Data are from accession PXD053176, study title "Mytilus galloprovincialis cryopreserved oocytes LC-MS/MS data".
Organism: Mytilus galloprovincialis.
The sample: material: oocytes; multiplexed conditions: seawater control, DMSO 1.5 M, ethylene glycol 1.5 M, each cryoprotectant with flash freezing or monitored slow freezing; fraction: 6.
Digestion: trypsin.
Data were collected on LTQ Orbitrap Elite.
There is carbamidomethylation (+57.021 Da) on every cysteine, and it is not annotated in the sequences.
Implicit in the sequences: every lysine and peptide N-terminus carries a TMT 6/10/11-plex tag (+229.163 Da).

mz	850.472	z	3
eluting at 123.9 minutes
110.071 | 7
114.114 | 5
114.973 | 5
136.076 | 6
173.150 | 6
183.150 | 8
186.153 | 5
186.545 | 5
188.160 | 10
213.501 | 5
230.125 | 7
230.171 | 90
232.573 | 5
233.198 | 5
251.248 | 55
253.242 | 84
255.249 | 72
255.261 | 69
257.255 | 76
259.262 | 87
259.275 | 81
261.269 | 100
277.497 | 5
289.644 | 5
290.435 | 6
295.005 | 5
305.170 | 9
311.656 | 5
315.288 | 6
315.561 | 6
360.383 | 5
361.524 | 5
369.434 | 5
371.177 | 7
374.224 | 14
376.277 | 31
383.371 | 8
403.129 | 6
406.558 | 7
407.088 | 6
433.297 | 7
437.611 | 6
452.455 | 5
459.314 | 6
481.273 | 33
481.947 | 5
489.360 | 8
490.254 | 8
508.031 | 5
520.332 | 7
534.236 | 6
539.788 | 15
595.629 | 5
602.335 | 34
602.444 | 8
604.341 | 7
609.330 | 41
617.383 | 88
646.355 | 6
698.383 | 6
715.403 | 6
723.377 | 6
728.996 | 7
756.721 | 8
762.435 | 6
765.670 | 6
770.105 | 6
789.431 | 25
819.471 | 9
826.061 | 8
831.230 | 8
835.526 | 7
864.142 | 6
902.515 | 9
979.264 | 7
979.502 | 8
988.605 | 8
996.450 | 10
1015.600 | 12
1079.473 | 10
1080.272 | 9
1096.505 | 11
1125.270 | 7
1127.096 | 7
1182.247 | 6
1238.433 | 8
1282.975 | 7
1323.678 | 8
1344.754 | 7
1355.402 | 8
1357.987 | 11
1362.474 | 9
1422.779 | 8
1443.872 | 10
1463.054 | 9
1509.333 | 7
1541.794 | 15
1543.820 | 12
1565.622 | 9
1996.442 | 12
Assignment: GGHQPLCVVGGATALIGDPSGK, probability 99%
Modified residues: only the fixed ones | Elemental formula: C105[13C]8H187N29[15N]2O33S | Share of listed intensity explained: 26% | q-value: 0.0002 | Source protein: Tyrosine--tRNA ligase (MGAL_10B068451, A0A8B6HLS6) | Location: 162-183 | Organism: Mytilus galloprovincialis | Precursor neutral mass: 2548.394 Da
Assignments: 230.17 = intact tag; 617.38 = y4; 609.33 = b4; 481.27 = b3; 376.28 = y1; 789.43 = y6; 539.79 = b8^2+; 1015.60 = y8; 305.17 = b4^2+; 902.52 = y7; 819.47 = b6; 979.50 = b7; 490.25 = b7^2+; 433.30 = y2; 520.33 = y3; 110.07 = imm(H); 371.18 = int. PLC; 723.38 = b13-H2O^2+